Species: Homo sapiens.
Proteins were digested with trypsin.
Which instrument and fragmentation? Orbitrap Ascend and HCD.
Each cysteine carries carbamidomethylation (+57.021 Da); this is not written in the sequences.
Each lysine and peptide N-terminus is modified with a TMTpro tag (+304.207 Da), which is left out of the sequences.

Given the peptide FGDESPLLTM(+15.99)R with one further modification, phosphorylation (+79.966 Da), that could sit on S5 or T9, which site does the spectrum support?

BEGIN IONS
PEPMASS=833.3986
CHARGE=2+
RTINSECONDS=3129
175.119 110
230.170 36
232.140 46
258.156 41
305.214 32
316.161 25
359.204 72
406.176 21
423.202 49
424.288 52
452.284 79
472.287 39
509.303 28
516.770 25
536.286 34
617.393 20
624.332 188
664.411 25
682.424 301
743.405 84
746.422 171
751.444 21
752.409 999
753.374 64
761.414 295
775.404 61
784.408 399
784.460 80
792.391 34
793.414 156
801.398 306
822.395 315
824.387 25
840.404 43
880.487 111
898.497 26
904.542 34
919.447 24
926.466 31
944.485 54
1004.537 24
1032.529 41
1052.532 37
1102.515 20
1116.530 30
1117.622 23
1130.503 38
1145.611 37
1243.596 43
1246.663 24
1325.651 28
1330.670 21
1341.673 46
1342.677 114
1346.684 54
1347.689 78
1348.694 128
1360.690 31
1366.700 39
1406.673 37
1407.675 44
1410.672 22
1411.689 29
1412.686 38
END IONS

ion(s): y(3) at 423.202, y(6) at 746.422 and b(8) at 1243.596 | fits: S5 | does not fit: T9. Result: site S5, FGDES(+79.97)PLLTM(+15.99)R.

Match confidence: 99%
Assignments:
175.119: y(1)
258.156: y(2)-64
305.214: tag ion
359.204: y(3)-64
406.176: y(3)-17
423.202: y(3)
424.288: a(1)
452.284: b(1)
472.287: y(4)-64
509.303: b(2)
536.286: y(4)
624.332: b(3)
682.424: y(6)-64
746.422: y(6)
753.374: b(4)
784.408: prec-98^2+
801.398: prec-64^2+
822.395: b(5)-98
824.387: prec-18^2+
919.447: b(6)-98
944.485: y(8)-98
1032.529: b(7)-98
1102.515: a(7)
1116.530: y(10)-98
1130.503: b(7)
1145.611: b(8)-98
1243.596: b(8)
1246.663: b(9)-98